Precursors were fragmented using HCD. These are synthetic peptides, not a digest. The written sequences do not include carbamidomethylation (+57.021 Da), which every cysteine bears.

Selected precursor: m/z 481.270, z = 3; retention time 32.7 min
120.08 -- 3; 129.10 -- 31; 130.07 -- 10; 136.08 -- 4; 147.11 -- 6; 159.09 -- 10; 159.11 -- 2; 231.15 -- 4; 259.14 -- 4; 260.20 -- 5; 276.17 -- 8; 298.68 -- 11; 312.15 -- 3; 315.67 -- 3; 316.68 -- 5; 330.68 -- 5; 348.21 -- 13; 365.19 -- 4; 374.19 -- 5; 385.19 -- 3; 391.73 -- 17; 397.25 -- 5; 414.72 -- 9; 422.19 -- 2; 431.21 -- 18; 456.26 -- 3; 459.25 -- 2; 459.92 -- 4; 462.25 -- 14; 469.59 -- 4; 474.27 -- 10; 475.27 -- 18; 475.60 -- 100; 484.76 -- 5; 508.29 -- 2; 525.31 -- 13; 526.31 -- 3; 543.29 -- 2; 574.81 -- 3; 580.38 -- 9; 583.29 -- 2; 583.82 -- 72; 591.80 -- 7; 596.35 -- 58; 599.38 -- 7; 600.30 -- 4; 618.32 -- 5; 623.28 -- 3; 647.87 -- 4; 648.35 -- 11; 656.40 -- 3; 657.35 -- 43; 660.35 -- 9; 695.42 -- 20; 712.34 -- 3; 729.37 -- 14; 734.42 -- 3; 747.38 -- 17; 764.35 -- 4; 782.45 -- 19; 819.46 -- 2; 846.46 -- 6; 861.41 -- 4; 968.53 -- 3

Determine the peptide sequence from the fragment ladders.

The 3+ precursor at m/z 481.270 corresponds to a neutral mass of 1440.788 Da.

y ladder as read from the C-terminus, with water plus a proton (19.018) as the base:
y1 147.11: +128.09 = K
y2 260.20: +113.09 = L/I
y3 397.25: +137.05 = H
y4 525.31: +128.06 = Q
y5 596.35: +71.04 = A
y6 695.42: +99.07 = V
y7 782.45: +87.03 = S
y8 968.53: +186.08 = W
MH+ - last y ion: 473.27 = a stretch that the mass alone does not identify

In the b series, reading runs from the N-terminus and begins at a proton (1.007):
b2 276.17: +275.16 = a gap that could be F + K
b4 474.27: +198.10 = a gap that could be P + T
b5 660.35: +186.08 = W
b6 747.38: +87.03 = S
b7 846.46: +99.08 = V

The steps fix [275.16][198.10]WSVAQHLK, where a mass stands for residues that they leave open. Mass does not tell L from I, so L stands for either.

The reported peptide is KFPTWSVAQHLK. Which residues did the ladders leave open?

KF accounts for the 275.16 gap (calc. 275.163).
PT accounts for the 198.10 gap (calc. 198.100).
Peptide mass: 1440.788 Da (calculated).

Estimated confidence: very strong, 99%
Assigned peaks: 475.60 is prec-NH3³⁺; 583.82 is y10²⁺; 596.35 is y5; 657.35 is y11²⁺; 129.10 is y1-H2O; 695.42 is y6; 782.45 is y7; 475.27 is prec-H2O³⁺; 747.38 is b6; 391.73 is y7²⁺; 729.37 is b6-H2O; 525.31 is y4; 348.21 is y6²⁺; 298.68 is y5²⁺; 648.35 is b11²⁺; 474.27 is b4; 159.09 is immonium W; 660.35 is b5; 414.72 is b7-H2O²⁺; 276.17 is b2; 591.80 is b10²⁺; 147.11 is y1; 846.46 is b7; 397.25 is y3; 260.20 is y2; 374.19 is b6²⁺; 330.68 is b5²⁺; 484.76 is y8²⁺; 365.19 is b6-H2O²⁺; 259.14 is b2-NH3; 574.81 is y10-H2O²⁺; 385.19 is internal-PTW; 968.53 is y8; 456.26 is b4-H2O; 120.08 is immonium F; 508.29 is y4-NH3; 583.29 is b10-NH3²⁺; 459.25 is b8²⁺